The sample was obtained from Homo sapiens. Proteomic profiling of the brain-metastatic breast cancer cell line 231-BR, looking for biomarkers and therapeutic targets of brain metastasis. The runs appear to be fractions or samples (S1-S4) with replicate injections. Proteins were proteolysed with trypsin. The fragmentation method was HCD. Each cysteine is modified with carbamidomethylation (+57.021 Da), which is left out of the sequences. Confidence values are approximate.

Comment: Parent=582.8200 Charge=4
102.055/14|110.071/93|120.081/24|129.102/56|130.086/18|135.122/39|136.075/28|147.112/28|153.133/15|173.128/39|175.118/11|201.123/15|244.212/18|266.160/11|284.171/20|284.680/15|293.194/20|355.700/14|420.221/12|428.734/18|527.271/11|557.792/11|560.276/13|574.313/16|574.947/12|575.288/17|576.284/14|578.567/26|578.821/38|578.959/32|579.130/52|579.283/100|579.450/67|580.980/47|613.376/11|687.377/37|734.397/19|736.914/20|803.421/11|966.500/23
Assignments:
- y1+, 147.112
- y2+, 284.171
- y11++, 687.377
- y12++, 736.914
- b6+, 613.376
- b8++, 428.734
- y1-H2O+, 129.102
- y1-NH3+, 130.086
- y2-H2O+, 266.160
- b7-NH3++, 355.700
- b8-NH3++, 420.221
- prec-NH3++++, 578.567
- imm E, 102.055
- imm H, 110.071
- imm Y, 136.075
- prec-NH3++++ iso1, 578.821
Potential peptides:
1. KGRSAINEVVTREYTINIHK - 0.90
Modifications: none; Chemical formula: C101H170N32O31; Theoretical neutral mass: 2327.2710 Da; Protein: Large ribosomal subunit protein eL31 (RPL31, P62899); Residues: 12-31; Protein's organism: Homo sapiens; Measured neutral mass: 2327.251 Da